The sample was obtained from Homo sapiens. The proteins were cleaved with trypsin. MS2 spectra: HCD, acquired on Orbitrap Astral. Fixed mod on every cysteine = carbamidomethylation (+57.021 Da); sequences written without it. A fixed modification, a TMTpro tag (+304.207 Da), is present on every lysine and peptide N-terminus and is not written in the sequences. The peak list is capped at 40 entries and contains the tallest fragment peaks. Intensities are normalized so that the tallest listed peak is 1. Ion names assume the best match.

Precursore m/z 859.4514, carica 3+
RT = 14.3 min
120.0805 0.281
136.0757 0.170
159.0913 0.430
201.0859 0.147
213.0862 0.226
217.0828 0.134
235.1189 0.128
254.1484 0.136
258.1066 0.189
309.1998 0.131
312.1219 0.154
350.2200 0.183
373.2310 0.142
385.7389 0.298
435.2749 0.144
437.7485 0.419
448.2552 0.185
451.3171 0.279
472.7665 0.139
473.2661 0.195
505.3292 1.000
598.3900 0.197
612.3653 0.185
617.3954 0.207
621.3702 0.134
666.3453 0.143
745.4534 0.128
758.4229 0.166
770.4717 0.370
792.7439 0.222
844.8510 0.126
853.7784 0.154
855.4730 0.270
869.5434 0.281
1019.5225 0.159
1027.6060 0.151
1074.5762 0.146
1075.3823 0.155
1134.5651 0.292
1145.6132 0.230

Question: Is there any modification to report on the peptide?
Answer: No.

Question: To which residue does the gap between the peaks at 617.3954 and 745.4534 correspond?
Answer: Observed difference: 128.0580. Matching residue: glutamine (Q). Residue mass: 128.0586.

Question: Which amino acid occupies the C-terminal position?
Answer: Lysine (K)

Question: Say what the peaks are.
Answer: y(1) +K 451.3171; y(2) +F 598.3900; y(3) +C 758.4229; y(4) +P 855.4730; b(3) +QLA 617.3954; b(4) +Q 745.4534; b(7) +EAE 1074.5762; b(8) +A 1145.6132; parent-NH3^3 853.7784; immonium F 120.0805; immonium Y 136.0757; immonium W 159.0913

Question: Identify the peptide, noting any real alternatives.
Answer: QLAQEAEAWLNYPCFK
Confidence: 99%

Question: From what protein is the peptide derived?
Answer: 2'-5'-oligoadenylate synthase 1 (OAS1, P00973), residues 318 to 333.

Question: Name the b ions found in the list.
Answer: b3, b4, b7 and b8.

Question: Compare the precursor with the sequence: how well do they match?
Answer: The calculated m/z equals 859.4536; accordingly, the error equals -2.6 ppm.

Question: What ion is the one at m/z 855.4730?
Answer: The m/z 855.4730 peak is y(4), meaning the last 4 residues (PCFK), charge 1+.